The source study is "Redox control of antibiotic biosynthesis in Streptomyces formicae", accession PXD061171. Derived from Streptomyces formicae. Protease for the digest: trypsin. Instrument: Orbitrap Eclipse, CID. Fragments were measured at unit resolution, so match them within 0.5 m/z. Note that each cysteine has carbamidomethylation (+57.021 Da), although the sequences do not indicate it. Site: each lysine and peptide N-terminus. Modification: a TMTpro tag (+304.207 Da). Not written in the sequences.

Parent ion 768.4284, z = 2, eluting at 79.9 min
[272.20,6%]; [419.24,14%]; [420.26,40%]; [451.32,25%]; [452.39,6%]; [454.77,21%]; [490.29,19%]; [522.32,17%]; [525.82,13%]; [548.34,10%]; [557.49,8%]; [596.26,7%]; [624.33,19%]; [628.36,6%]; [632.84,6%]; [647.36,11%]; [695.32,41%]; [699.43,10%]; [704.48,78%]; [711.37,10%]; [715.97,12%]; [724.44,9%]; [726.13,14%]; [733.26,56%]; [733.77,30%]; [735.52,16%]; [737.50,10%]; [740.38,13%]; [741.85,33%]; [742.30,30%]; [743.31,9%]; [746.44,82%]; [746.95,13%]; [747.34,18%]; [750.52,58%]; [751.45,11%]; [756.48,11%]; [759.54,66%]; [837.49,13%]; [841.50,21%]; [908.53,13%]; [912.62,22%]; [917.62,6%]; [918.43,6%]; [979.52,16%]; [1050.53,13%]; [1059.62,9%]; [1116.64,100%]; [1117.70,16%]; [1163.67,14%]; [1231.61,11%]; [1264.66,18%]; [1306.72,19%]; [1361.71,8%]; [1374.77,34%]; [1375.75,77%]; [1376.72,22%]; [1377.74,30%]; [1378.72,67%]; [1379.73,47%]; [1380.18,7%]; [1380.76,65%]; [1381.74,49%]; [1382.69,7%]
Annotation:
272.20	y2
420.26	b1
557.49	y5
596.26	a3
624.33	b3
628.36	y6
695.32	b4
699.43	y7
759.54	p-H2O^2
837.49	b6
841.50	y9
908.53	b7
912.62	y10
979.52	b8
1050.53	b9
1059.62	y11
1116.64	y12
1117.70	y12+i
1163.67	b10
1264.66	b11
1361.71	b12
Possible identities:
1. DGFAAAAAALTPR, probability 0.99
Monoisotopic mass: 1534.8428 Da
Error: -0.4 ppm
Intensity explained: 30%
Bonds covered: 11 of 12
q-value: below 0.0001
Species: Streptomyces formicae
Observed mass: 1534.842 Da
Order not shown by the fragments: none